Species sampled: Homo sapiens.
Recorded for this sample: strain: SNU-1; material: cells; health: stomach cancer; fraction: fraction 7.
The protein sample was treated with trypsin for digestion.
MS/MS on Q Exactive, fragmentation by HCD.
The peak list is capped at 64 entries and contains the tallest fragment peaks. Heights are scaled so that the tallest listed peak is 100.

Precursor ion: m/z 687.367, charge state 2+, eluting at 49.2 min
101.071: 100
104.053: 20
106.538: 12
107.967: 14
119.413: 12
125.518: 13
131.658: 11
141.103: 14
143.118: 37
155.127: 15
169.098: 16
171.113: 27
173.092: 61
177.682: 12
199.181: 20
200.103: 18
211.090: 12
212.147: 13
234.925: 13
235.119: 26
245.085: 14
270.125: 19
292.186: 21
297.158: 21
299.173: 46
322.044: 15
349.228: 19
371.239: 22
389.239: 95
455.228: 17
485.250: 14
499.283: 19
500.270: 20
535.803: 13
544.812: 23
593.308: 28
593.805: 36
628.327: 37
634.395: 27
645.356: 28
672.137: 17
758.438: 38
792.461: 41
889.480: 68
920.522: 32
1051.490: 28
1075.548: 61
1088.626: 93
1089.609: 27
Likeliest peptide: VAQWMIQQPHK(+8)
ID confidence: firm, 99%
Modifications: a heavy SILAC label on K11 | Elemental formula: C56[13C]6H96N16[15N]2O15S | Monoisotopic mass: 1372.7165 Da | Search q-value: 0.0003 | Observed mass: 1372.719 Da | Stretches of unproven order: V1-A2
Fragment annotation:
101.071 imm(Q)
104.053 imm(M)
143.118 a2
155.127 y1
171.113 b2
200.103 int. AQ
235.119 int. PH
292.186 y2
299.173 b3
389.239 y3
485.250 b4
499.283 y4-18
500.270 y4-17
593.805 y9-17^2
628.327 y5-17
645.356 y5
758.438 y6
889.480 y7